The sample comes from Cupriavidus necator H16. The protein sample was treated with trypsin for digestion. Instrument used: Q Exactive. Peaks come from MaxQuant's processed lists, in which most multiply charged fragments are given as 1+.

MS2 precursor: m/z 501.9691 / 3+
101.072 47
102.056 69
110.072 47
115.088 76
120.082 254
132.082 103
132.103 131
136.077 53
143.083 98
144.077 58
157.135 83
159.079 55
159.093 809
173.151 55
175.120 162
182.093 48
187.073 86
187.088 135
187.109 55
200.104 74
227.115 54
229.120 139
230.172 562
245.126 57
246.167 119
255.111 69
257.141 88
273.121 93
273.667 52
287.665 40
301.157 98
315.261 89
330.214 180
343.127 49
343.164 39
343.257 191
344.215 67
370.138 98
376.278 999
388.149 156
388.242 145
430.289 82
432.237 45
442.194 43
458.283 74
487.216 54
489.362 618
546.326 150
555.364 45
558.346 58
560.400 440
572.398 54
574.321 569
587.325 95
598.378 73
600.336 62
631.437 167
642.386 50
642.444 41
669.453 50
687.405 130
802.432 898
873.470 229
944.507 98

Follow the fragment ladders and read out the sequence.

In neutral form, the 3+ precursor at m/z 501.9691 has a mass of 1502.885 Da.

y ladder, starting at 19.018 for water plus a proton, read from the C-terminus:
y1 376.278: +357.260 = K(+229.16)
y2 489.362: +113.084 = L/I
y3 560.400: +71.038 = A
y4 631.437: +71.037 = A
Remaining mass between the last y ion and MH+: 872.46 = residues not identified by this step

b series, reading in from the N-terminus, initial value a proton (1.007):
b2 388.242: +387.235 = tentatively A + S, or G + T, after taking off the terminal +229.16, order unknown
b3 574.321: +186.079 = W
b4 687.405: +113.084 = L/I
b5 802.432: +115.027 = D
b6 873.470: +71.038 = A
b7 944.507: +71.037 = A
Between the last b ion and the whole peptide (MH+ - H2O): 541.38 = residues not identified by this step

These singly charged ions give only part of the sequence: [387.235]WLDAAALK[+229.1629]. Any L could be I.

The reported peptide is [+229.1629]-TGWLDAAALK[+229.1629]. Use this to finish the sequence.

[+229.1629]-TG accounts for the 387.235 gap (calc. 387.232).
Peptide mass: 1502.886 Da (calculated).

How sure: 99%
Annotated peaks:
  115.088 int. AA-CO
  143.083 int. AA
  159.079 int. DA-CO
  159.093 Imm-W
  187.073 int. DA
  229.120 int. LD
  230.172 whole tag
  376.278 y1
  388.242 b2
  489.362 y2
  546.326 a3
  560.400 y3
  574.321 b3
  631.437 y4
  687.405 b4
  802.432 b5
  873.470 b6
  944.507 b7